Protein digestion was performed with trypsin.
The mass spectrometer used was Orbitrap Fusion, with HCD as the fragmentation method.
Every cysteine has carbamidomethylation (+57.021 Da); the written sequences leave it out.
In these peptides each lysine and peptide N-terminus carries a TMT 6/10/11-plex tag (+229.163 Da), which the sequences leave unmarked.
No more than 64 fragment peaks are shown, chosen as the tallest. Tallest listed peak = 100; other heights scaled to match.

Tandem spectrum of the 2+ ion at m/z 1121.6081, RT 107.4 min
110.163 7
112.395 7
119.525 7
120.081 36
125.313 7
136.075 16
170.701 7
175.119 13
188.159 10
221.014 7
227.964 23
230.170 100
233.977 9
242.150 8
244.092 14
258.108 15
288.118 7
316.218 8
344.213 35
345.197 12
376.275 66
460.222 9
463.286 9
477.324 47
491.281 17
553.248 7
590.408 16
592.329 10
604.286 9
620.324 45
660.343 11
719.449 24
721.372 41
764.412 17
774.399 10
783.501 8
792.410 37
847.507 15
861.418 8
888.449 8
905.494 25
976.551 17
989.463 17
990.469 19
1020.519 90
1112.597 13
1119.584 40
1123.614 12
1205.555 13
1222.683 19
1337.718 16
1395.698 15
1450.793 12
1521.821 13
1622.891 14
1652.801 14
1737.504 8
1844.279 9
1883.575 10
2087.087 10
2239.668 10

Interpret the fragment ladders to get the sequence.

The precursor ion at m/z 1121.6081 carries charge 2+, so its neutral mass is 2241.202 Da.

y ladder from the C-terminus, baseline water + proton = 19.018:
y1 376.275: +357.257 = K(+229.16)
y2 477.324: +101.049 = T
y3 590.408: +113.084 = L/I
y4 719.449: +129.041 = E
y5 847.507: +128.058 = Q
y6 976.551: +129.044 = E
y7 1123.614: +147.063 = F
y8 1222.683: +99.069 = V
y9 1337.718: +115.035 = D
y10 1450.793: +113.075 = L/I
y11 1521.821: +71.028 = A
From the last y ion to the whole peptide (MH+): 720.39 = residues not identified by this step

b ladder, starting at 1.007 for a proton, read from the N-terminus:
b1 344.213: +343.206 = N with the terminal +229.16
b2 491.281: +147.068 = F
b3 620.324: +129.043 = E
b4 721.372: +101.048 = T
b5 792.410: +71.038 = A
b6 905.494: +113.084 = L/I
b7 1020.519: +115.025 = D
b8 1119.584: +99.065 = V
b10 1395.698: +276.114 = possibly E + F
b12 1652.801: +257.103 = possibly A + W, or C(+57.02) + P, or E + Q
Going from the last b ion to the whole peptide (MH+ minus water): 571.40 = residues not identified by this step

This spectrum was matched to NFETALDVFEQEITK, which has a computed mass of 2241.193 Da. The mass differences alone cannot distinguish L from I.

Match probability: 99%
Assignments:
* 376.275 = y(1)
* 477.324 = y(2)
* 590.408 = y(3)
* 719.449 = y(4)
* 847.507 = y(5)
* 976.551 = y(6)
* 1123.614 = y(7)
* 1222.683 = y(8)
* 1337.718 = y(9)
* 1450.793 = y(10)
* 1521.821 = y(11)
* 1622.891 = y(12)
* 344.213 = b(1)
* 491.281 = b(2)
* 620.324 = b(3)
* 721.372 = b(4)
* 792.410 = b(5)
* 905.494 = b(6)
* 1020.519 = b(7)
* 1119.584 = b(8)
* 1395.698 = b(10)
* 1652.801 = b(12)
* 774.399 = b(5)-H2O
* 316.218 = a(1)
* 463.286 = a(2)
* 592.329 = a(3)
* 764.412 = a(5)
* 1112.597 = prec-H2O++
* 258.108 = internal EQ
* 120.081 = imm(F)
* 230.170 = cleaved tag